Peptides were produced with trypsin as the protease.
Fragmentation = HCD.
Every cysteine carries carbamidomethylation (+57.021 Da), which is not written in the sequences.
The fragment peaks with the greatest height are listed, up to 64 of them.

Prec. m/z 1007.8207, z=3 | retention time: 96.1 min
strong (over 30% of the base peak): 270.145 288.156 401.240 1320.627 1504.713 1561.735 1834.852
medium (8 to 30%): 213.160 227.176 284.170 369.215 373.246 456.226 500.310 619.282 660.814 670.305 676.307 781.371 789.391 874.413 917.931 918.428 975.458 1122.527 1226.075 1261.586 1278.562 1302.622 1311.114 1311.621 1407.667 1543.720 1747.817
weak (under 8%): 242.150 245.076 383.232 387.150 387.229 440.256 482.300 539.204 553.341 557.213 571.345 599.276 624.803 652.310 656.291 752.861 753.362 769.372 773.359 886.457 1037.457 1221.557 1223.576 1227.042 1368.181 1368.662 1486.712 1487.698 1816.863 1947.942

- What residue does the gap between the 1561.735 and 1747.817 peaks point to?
  Gap: 186.082 | Match: tryptophan (W) | Residue mass: 186.079

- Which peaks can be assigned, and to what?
  284.170 (y2), 456.226 (y4), 619.282 (y5), 676.307 (y6), 789.391 (y7), 918.428 (y8), 975.458 (y9), 1122.527 (y10), 1223.576 (y11), 1320.627 (y12), 660.814 (y12^2), 1407.667 (y13), 1504.713 (y14), 752.861 (y14^2), 1561.735 (y15), 781.371 (y15^2), 1747.817 (y16), 874.413 (y16^2), 1834.852 (y17), 917.931 (y17^2), 1947.942 (y18), 1226.075 (y23^2), 1261.586 (y24^2), 1311.114 (y25^2), 288.156 (b3), 401.240 (b4), 500.310 (b5), 571.345 (b6), 886.457 (b9), 1302.622 (y12-H2O), 652.310 (y12-NH3^2), 1486.712 (y14-H2O), 1487.698 (y14-NH3), 1543.720 (y15-H2O), 1816.863 (y17-H2O), 270.145 (b3-H2O), 383.232 (b4-H2O), 482.300 (b5-H2O), 553.341 (b6-H2O), 373.246 (a4), 213.160 (internal IV), 227.176 (internal II), 242.150 (internal VAA), 245.076 (internal DE), 387.150 (internal AADE), 753.362 (y14^2+i), 1311.621 (y25^2+i)

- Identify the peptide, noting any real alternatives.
  SSIIVAADESTISWGPSPTFGELGYGDHK
Conf.: 0.99

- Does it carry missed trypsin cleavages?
  No missed sites.

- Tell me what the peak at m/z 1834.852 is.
  The annotation at m/z 1834.852 is y17, which stands for the last 17 residues (SWGPSPTFGELGYGDHK), charge 1+.

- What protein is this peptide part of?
  Protein RCC2 (RCC2, Q9P258), residues 440 to 468.